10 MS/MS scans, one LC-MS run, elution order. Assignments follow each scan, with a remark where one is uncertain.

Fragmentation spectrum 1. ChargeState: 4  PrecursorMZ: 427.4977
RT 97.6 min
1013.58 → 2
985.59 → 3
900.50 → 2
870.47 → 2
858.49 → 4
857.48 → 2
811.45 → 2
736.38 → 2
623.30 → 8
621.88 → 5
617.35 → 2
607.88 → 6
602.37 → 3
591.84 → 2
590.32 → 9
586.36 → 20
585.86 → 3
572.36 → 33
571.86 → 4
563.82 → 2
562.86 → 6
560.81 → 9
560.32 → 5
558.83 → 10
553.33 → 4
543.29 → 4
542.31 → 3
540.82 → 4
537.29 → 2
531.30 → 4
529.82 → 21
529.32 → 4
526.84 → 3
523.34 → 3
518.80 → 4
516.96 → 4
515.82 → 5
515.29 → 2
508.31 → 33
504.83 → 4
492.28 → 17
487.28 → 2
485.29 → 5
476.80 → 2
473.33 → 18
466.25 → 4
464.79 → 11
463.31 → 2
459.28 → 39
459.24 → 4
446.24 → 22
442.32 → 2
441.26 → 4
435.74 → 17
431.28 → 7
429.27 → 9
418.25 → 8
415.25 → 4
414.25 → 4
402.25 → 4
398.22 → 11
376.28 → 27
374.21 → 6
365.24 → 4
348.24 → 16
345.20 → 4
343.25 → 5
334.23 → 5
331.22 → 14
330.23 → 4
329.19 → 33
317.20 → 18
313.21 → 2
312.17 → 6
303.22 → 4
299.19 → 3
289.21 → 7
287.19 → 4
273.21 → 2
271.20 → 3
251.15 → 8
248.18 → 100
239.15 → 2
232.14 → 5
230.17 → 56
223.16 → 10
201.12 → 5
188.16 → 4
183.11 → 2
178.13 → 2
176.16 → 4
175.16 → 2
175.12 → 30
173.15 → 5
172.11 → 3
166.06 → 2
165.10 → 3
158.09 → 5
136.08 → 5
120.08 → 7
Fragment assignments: 376.28 y1 +K(tmt), 473.33 y2 +P, 602.37 y3 +E, 429.27 y5 2+ +VR, 464.79 y6 2+ +A, 508.31 y7 2+ +S, 558.83 y8 2+ +T, 331.22 b1 +(tmt)-T, 459.28 b2 +Q, 590.32 b3 +M, 441.26 b2-H2O, 303.22 a1, 431.28 a2, 414.25 int(SAVR), 230.17 cleaved tag
Assignment: (tmt)-TQMTSAVREPK(tmt) selected as M+1 (99%)
Bond coverage: 9 of 10

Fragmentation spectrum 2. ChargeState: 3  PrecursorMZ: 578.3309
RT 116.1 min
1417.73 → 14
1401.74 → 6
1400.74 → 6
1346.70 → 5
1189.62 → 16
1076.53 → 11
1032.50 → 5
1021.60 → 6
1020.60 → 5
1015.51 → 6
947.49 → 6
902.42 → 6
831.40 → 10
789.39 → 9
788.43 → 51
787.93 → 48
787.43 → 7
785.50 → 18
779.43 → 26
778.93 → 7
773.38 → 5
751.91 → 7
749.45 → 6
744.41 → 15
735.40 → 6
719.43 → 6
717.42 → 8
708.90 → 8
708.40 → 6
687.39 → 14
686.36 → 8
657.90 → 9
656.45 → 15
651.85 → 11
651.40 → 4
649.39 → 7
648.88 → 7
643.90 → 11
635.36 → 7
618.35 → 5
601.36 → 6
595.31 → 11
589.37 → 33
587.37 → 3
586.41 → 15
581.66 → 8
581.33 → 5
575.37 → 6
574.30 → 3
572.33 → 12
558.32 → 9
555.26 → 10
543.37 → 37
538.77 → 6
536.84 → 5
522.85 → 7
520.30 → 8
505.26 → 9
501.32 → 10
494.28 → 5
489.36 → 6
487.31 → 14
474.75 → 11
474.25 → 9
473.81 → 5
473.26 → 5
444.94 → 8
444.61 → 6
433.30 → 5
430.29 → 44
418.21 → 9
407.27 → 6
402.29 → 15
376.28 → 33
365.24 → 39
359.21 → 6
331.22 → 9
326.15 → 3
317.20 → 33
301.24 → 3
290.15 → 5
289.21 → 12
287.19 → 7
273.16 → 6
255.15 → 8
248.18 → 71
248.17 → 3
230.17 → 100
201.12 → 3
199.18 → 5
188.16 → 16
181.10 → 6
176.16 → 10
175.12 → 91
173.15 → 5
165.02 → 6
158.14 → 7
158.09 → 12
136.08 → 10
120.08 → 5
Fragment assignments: no ion series assigned
Assignment: no confident match

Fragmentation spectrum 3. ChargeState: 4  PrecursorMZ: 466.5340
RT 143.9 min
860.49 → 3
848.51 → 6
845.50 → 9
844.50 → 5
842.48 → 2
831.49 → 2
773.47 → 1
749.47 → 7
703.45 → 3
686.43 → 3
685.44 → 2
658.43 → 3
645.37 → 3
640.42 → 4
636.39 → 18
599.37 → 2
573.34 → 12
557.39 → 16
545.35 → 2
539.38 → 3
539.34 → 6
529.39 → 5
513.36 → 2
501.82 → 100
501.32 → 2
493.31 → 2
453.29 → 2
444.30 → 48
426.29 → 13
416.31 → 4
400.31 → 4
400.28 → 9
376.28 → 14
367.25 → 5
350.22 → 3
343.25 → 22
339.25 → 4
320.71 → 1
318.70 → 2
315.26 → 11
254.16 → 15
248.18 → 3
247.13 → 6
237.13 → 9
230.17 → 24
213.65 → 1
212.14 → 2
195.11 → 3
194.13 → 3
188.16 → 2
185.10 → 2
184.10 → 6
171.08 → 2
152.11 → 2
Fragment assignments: 376.28 y1 +K(tmt), 539.34 y2 +Y, 636.39 y3 +P, 318.70 y3 2+, 749.47 y4 +L, 453.29 y5 2+ +R, 501.82 y6 2+ +P, 343.25 b1 +(tmt)-I, 444.30 b2 +T, 557.39 b3 +L, 658.43 b4 +T, 860.49 b6 +SD, 493.31 y6-NH3 2+, 426.29 b2-H2O, 539.38 b3-H2O, 640.42 b4-H2O, 842.48 b6-H2O, 315.26 a1, 416.31 a2, 529.39 a3, 254.16 int(PR), 367.25 int(PRL), 230.17 cleaved tag
Assignment: (tmt)-ITLTSDPRLPYK(tmt) selected as M+1 (99%)
Bond coverage: 10 of 11

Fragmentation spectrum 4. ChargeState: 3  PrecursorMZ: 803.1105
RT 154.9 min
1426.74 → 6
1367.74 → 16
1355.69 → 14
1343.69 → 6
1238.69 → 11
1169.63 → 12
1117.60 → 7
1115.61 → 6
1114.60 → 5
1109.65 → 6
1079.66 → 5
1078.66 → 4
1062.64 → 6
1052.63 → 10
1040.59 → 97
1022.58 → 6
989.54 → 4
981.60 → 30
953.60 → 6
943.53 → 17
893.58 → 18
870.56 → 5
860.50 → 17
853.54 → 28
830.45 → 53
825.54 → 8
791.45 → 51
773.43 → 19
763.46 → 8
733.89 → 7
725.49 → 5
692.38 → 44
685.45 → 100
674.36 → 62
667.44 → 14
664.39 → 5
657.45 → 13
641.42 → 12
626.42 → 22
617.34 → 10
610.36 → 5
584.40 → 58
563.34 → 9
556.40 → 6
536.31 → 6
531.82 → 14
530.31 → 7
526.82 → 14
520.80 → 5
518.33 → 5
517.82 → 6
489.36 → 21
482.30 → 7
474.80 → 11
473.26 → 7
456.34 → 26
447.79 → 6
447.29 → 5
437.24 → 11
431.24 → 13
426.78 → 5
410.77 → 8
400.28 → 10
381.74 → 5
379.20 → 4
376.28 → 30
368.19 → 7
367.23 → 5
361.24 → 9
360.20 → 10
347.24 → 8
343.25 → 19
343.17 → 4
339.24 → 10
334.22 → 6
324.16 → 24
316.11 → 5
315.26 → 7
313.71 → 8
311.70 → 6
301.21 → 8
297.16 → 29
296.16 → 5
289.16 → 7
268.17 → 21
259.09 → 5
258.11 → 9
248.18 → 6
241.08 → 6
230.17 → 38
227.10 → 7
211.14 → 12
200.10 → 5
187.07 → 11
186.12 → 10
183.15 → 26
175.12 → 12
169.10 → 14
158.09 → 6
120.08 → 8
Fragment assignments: 175.12 y1 +R, 289.16 y3 +GG, 360.20 y4 +A, 431.24 y5 +A, 530.31 y6 +V, 617.34 y7 +S, 674.36 y8 +G, 773.43 y9 +V, 830.45 y10 +G, 943.53 y11 +L, 1040.59 y12 +P, 520.80 y12 2+, 1169.63 y13 +E, 1355.69 y15 +GE, 1426.74 y16 +A, 343.25 b1 +(tmt)-L, 456.34 b2 +L, 584.40 b3 +Q, 685.45 b4 +T, 853.54 b6 +PA, 981.60 b7 +Q, 1052.63 b8 +A, 1109.65 b9 +G, 1238.69 b10 +E, 1367.74 b11 +E, 158.09 y1-NH3, 343.17 y4-NH3, 1022.58 y12-H2O, 667.44 b4-H2O, 315.26 a1, 556.40 a3, 657.45 a4, 825.54 a6, 953.60 a7, 169.10 int(PA), 183.15 int(PL-CO), 187.07 int(GE), 200.10 int(AQ), 211.14 int(PL), 227.10 int(EP), 241.08 int(EE-H2O), 258.11 int(AGE), 259.09 int(EE), 268.17 int(PLG), 297.16 int(PAQ), 316.11 int(GEE), 367.23 int(PLGV), 368.19 int(PAQA), 230.17 cleaved tag
Assignment: (tmt)-LLQTPAQAGEEPLGVGSVAAGGR (99%)
Bond coverage: 20 of 22

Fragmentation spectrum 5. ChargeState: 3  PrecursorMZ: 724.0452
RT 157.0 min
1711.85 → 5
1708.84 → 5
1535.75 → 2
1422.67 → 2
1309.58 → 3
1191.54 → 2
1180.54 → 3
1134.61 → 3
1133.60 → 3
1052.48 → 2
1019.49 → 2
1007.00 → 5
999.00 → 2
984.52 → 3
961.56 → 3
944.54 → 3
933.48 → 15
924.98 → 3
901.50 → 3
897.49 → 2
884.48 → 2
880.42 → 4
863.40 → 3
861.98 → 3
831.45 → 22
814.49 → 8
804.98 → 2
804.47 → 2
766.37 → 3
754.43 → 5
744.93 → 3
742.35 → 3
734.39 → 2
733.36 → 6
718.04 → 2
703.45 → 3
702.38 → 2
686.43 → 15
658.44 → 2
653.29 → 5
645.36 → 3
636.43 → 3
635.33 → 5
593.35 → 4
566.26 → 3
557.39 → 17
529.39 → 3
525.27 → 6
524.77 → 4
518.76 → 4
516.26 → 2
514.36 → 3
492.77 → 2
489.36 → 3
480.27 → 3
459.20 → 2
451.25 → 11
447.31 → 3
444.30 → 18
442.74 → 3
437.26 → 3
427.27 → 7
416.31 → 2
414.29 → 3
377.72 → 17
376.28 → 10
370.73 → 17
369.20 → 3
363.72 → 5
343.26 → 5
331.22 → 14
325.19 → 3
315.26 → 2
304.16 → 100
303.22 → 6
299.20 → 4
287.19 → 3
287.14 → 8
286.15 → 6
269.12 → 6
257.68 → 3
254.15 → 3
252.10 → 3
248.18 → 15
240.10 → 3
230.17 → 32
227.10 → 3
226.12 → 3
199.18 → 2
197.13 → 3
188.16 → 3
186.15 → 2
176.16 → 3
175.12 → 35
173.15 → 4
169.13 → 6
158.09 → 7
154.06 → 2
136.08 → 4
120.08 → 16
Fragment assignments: 175.12 y1 +R, 304.16 y2 +E, 566.26 y4 +FD, 653.29 y5 +S, 766.37 y6 +L, 880.42 y7 +N, 518.76 y8 2+ +R, 742.35 y12 2+, 331.22 b1 +(tmt)-T, 444.30 b2 +L, 557.39 b3 +L, 686.43 b4 +E, 814.49 b5 +Q, 961.56 b6 +F, 1133.60 b8 +GD, 645.36 b9 2+ +R, 702.38 b10 2+ +N, 933.48 b14 2+, 158.09 y1-NH3, 286.15 y2-H2O, 287.14 y2-NH3, 1019.49 y8-NH3, 1191.54 y10-NH3, 944.54 b6-NH3, 924.98 b14-NH3 2+, 303.22 a1, 416.31 a2, 529.39 a3, 658.44 a4, 718.04 precursor-NH3 3+, 120.08 F immonium, 230.17 cleaved tag, 1134.61 b8 isotope
Assignment: (tmt)-TLLEQFGDRNLSFDER selected as M+1 (99%)
Bond coverage: 13 of 15

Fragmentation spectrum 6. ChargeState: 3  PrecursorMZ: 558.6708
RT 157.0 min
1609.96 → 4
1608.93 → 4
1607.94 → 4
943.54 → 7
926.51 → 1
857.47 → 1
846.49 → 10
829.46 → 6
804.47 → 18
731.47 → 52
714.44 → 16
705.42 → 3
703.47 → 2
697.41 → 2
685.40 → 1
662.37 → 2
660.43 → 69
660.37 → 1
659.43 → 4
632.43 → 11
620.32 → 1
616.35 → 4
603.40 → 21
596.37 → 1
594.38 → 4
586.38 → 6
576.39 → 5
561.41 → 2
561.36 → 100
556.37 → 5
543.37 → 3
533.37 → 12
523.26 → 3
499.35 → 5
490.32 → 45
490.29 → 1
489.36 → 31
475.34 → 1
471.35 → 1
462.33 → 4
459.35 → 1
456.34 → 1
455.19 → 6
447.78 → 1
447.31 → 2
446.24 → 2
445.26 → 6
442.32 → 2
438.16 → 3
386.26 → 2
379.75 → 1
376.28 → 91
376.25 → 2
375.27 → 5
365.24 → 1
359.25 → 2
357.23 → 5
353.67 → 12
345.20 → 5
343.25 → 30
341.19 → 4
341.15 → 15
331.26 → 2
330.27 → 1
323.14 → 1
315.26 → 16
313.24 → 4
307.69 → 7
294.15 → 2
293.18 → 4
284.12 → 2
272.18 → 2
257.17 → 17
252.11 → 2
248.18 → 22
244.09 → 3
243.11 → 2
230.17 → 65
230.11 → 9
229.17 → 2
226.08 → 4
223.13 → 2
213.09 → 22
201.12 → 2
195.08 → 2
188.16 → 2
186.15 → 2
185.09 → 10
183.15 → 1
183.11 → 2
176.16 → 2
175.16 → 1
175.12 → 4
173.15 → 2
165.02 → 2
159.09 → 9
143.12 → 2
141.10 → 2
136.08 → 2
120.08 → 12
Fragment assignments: 376.28 y1 +K(tmt), 489.36 y2 +L, 603.40 y3 +N, 846.49 y5 +NQ(deam), 943.54 y6 +P, 343.25 b1 +(tmt)-L, 490.32 b2 +F, 561.36 b3 +A, 660.43 b4 +V, 731.47 b5 +A, 359.25 y1-NH3, 471.35 y2-H2O, 586.38 y3-NH3, 714.44 y4-H2O, 829.46 y5-NH3, 926.51 y6-NH3, 315.26 a1, 462.33 a2, 533.37 a3, 632.43 a4, 703.47 a5, 244.09 int(NQ(deam)), 341.15 int(PNQ(deam)), 455.19 int(PNQ(deam)N), 120.08 F immonium, 230.17 cleaved tag
Assignment: (tmt)-LFAVAPNQ(deam)NLK(tmt) (95%)
Bond coverage: 9 of 10

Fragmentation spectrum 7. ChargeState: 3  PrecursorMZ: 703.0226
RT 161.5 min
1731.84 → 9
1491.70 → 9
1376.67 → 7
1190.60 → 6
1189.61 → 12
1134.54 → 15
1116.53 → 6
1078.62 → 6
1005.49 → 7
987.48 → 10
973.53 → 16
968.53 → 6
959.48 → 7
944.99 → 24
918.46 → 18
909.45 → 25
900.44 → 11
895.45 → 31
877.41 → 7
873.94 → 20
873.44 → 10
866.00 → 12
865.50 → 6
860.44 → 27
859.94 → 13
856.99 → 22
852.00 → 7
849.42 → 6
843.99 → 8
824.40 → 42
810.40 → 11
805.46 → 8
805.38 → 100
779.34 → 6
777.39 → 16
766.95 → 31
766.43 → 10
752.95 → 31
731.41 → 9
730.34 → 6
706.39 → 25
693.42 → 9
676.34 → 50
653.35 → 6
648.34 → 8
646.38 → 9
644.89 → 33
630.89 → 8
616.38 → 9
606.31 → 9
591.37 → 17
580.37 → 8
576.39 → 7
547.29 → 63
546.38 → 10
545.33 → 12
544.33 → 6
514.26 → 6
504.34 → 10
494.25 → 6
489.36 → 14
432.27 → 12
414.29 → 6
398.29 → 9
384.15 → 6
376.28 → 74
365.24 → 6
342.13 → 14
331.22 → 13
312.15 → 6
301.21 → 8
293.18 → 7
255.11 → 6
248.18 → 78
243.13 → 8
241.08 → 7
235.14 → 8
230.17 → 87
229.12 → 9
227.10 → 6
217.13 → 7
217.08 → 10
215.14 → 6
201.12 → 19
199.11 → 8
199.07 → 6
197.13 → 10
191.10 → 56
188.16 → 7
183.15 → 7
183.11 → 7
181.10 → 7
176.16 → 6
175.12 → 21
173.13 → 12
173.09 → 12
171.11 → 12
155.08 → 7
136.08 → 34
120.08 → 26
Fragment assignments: 191.10 y2 +TA, 616.38 y6, 731.41 y7 +D, 860.44 y8 +E, 973.53 y9 +L, 1189.61 y11 +SE, 331.22 b1 +(tmt)-T, 432.27 b2 +T, 547.29 b3 +D, 676.34 b4 +E, 805.38 b5 +E, 918.46 b6 +L, 1005.49 b7 +S, 1134.54 b8 +E, 1376.67 b10 +LE, 1491.70 b11 +D, 824.40 b12 2+ +R, 873.94 b13 2+ +V, 909.45 b14 2+ +A, 173.09 y2-H2O, 900.44 b6-H2O, 987.48 b7-H2O, 1116.53 b8-H2O, 648.34 a4, 777.39 a5, 514.26 int(LEDR), 230.17 cleaved tag
Assignment: (tmt)-TTDEELSELEDRVAVTA (99%)
Bond coverage: 15 of 16

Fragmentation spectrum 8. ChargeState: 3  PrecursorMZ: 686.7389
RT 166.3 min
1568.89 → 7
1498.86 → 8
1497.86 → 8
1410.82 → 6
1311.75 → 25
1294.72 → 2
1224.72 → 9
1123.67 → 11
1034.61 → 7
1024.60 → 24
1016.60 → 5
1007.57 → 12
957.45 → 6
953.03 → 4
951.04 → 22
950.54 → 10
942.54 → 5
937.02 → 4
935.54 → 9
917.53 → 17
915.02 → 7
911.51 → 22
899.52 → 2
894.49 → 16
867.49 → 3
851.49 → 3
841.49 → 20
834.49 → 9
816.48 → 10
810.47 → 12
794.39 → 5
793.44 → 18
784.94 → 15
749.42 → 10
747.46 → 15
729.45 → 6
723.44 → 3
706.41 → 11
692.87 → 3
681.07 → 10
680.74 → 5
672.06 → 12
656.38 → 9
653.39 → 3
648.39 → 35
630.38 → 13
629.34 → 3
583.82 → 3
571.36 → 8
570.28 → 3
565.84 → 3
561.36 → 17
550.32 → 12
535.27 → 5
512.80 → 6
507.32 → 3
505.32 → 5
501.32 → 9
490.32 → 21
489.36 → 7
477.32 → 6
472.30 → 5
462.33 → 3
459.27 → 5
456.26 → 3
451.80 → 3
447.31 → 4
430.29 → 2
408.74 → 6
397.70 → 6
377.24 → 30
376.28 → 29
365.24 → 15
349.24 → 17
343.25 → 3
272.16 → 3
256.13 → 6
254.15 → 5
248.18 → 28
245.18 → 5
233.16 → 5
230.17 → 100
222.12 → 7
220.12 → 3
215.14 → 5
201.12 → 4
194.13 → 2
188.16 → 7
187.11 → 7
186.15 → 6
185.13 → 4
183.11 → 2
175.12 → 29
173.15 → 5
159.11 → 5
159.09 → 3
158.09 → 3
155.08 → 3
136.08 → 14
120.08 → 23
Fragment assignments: 175.12 y1 +R, 810.47 y4 +S(fo)K(tmt)Y, 911.51 y5 +T, 456.26 y5 2+, 1024.60 y6 +L, 512.80 y6 2+, 1123.67 y7 +V, 1224.72 y8 +T, 1311.75 y9 +S, 656.38 y9 2+, 1410.82 y10 +V, 1497.86 y11 +S, 749.42 y11 2+, 1568.89 y12 +A, 784.94 y12 2+, 841.49 y13 2+ +L, 377.24 b1 +(tmt)-F, 490.32 b2 +L, 561.36 b3 +A, 648.39 b4 +S, 747.46 b5 +V, 834.49 b6 +S, 935.54 b7 +T, 1034.61 b8 +V, 942.54 b13 2+, 158.09 y1-NH3, 793.44 y4-NH3, 894.49 y5-NH3, 1007.57 y6-NH3, 1294.72 y9-NH3, 630.38 b4-H2O, 729.45 b5-H2O, 816.48 b6-H2O, 917.53 b7-H2O, 1016.60 b8-H2O, 349.24 a1, 462.33 a2, 680.74 precursor-H2O 3+, 681.07 precursor-NH3 3+, 159.11 int(SV-CO), 183.11 int(TV-H2O), 185.13 int(LA), 187.11 int(SV), 201.12 int(TV), 215.14 int(LT), 254.15 int(LAS-H2O), 272.16 int(LAS), 120.08 F immonium, 136.08 Y immonium, 230.17 cleaved tag, 1498.86 y11 isotope
Assignment: (tmt)-FLASVSTVLTS(fo)K(tmt)YR (75%)

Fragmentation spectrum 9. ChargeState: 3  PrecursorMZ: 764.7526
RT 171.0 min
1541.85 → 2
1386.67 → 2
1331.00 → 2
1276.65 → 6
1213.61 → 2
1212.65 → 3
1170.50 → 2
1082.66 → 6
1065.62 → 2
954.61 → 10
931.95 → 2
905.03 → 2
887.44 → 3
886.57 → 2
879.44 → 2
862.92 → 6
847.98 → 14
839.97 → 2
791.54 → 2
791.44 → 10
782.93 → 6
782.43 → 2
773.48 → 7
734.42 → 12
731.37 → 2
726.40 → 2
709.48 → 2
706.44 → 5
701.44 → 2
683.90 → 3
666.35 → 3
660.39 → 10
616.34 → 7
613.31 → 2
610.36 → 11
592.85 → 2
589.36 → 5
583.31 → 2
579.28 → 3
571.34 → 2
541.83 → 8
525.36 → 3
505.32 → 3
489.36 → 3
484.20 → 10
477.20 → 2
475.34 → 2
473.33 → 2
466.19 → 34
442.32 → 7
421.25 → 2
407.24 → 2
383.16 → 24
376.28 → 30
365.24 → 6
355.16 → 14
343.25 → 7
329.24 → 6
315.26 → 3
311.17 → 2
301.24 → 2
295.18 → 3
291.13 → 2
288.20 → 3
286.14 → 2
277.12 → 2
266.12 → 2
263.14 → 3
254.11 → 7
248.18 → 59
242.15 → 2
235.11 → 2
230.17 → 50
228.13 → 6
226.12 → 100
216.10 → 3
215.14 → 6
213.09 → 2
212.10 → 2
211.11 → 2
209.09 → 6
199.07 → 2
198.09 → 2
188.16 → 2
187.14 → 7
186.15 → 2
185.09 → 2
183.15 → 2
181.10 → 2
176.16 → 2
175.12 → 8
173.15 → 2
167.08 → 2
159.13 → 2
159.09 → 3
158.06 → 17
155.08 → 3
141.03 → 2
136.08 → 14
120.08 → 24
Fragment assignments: 175.12 y1 +R, 288.20 y2 +L, 616.34 y5 +AQE, 731.37 y6 +D, 343.25 b1 +(tmt)-I, 442.32 b2 +V, 589.36 b3 +M(ox), 660.39 b4 +A, 773.48 b5 +L, 886.57 b6 +L, 1386.67 y12-NH3, 525.36 b3-CH4SO, 571.34 b3-H2O, 709.48 b5-CH4SO, 315.26 a1, 120.08 F immonium, 230.17 cleaved tag
Assignment: (tmt)-IVM(ox)ALLQPTAQFDAQELR selected as M+3 (45%); (tmt)-IVM(ox)ALLQ(deam)PTAQFDAQELR selected as M+2 (20%); (tmt)-IVM(ox)ALLQPTAQ(deam)FDAQELR selected as M+2 (15%)

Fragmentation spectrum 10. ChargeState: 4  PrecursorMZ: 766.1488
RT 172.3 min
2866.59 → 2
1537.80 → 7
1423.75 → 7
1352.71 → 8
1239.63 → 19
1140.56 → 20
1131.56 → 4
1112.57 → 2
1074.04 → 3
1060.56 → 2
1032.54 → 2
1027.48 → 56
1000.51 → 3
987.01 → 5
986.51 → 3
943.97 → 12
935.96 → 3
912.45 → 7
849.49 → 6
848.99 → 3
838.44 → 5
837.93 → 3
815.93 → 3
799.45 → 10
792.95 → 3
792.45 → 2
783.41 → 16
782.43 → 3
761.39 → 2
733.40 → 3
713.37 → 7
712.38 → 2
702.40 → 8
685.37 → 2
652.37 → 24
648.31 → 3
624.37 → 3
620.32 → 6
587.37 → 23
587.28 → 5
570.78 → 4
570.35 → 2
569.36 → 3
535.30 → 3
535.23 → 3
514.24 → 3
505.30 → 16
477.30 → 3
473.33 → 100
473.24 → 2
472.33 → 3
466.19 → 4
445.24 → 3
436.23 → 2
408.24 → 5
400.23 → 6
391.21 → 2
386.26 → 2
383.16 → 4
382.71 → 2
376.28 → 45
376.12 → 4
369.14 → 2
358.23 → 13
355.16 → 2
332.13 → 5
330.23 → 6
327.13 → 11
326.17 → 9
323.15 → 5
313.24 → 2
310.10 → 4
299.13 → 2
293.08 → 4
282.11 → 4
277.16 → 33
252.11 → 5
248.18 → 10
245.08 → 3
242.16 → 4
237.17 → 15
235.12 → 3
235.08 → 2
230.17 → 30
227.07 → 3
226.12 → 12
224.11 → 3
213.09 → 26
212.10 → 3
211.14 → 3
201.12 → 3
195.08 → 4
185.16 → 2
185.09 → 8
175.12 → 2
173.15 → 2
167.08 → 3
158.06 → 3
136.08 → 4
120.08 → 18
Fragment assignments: 376.28 y1 +K(tmt), 473.33 y2 +P, 237.17 y2 2+, 587.37 y3 +N, 702.40 y4 +D, 799.45 y5 +P, 400.23 y5 2+, 1060.56 y7 +FN, 358.23 b1 +(tmt)-Q, 505.30 b2 +F, 652.37 b3 +F, 783.41 b4 +M, 912.45 b5 +E, 1027.48 b6 +D, 1140.56 b7 +I, 1239.63 b8 +V, 1352.71 b9 +L, 1423.75 b10 +A, 1537.80 b11 +N, 837.93 b12 2+ +H, 943.97 b14 2+ +PD, 1000.51 b15 2+ +I, 1074.04 b16 2+ +F, 569.36 y3-H2O, 570.35 y3-NH3, 685.37 y4-NH3, 782.43 y5-NH3, 330.23 a1, 477.30 a2, 624.37 a3, 1112.57 a7, 761.39 precursor-NH3 4+, 185.09 int(PD-CO), 212.10 int(NP), 213.09 int(PD), 224.11 int(NH-CO), 227.07 int(ED-H2O), 235.12 int(HP), 245.08 int(ED), 252.11 int(NH), 323.15 int(ANH), 326.17 int(PDI), 327.13 int(NPD), 376.12 int(MED), 436.23 int(LANH), 473.24 int(PDIF), 587.28 int(PDIFN), 120.08 F immonium, 230.17 cleaved tag
Assignment: (tmt)-QFFMEDIVLANHPDIFNPDNPK(tmt) selected as M+2 (99%)
Bond coverage: 20 of 21

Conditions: The sample was taken from Homo sapiens. Sample conditions: material: lung tissue; clinical group: never-smoker lung adenocarcinoma without EGFR or ALK alteration; extract: tryptic peptides, high-pH reversed-phase fraction, global proteome; fraction: 22. Proteolysis was carried out with trypsin. Spectra from Q Exactive, fragmentation method HCD.